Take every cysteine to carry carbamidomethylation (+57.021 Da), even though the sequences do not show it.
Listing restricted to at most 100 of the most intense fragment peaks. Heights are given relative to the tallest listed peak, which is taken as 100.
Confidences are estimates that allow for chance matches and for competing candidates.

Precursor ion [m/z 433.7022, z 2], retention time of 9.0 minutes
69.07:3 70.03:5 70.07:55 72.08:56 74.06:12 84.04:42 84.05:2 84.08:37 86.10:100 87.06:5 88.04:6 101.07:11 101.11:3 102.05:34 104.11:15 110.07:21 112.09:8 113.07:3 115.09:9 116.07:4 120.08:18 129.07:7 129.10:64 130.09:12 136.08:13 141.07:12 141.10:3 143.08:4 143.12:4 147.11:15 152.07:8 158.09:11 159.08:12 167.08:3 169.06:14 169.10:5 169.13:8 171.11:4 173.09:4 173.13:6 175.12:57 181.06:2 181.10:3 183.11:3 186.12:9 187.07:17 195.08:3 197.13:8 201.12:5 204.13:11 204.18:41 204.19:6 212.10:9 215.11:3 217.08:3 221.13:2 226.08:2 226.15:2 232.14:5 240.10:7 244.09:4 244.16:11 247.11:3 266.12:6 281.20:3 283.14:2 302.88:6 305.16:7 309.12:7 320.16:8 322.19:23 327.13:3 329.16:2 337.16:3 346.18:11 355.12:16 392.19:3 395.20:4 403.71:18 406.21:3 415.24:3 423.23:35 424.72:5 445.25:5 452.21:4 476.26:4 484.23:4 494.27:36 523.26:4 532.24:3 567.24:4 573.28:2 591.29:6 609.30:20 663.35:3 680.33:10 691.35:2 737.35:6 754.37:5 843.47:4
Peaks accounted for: 175.12 = y1; 322.19 = y2; 423.23 = y3; 494.27 = y4; 609.30 = y5; 680.33 = y6; 737.35 = y7; 187.07 = b2; 158.09 = y1-NH3; 305.16 = y2-NH3; 406.21 = y3-NH3; 476.26 = y4-H2O; 591.29 = y5-H2O; 169.06 = b2-H2O; 240.10 = b3-H2O; 355.12 = b4-H2O; 102.05 = a1; 159.08 = a2; 244.09 = int GAD; 74.06 = immonium T; 84.04 = immonium E-H2O; 88.04 = immonium D; 112.09 = immonium R-NH3; 120.08 = immonium F
Candidates:
1. EGADATFR 99%
PTMs: none; Elemental formula: C36H55N11O14; Monoisotopic mass: 865.3930 Da; Precursor error: -3.6 ppm; Matched intensity: 35%; Cleavages seen: 7 of 7; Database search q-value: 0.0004; From protein: Obscurin (Obscn, A2AAJ9); Protein positions: 122-129

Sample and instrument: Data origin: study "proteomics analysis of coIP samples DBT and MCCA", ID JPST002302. The biological source of the sample is Mus musculus. Sample details: genotype: wild type; treatment: anti-MCCA antibody pull-down. The proteins underwent trypsin digestion. Fragmentation by HCD; spectra measured on Q Exactive.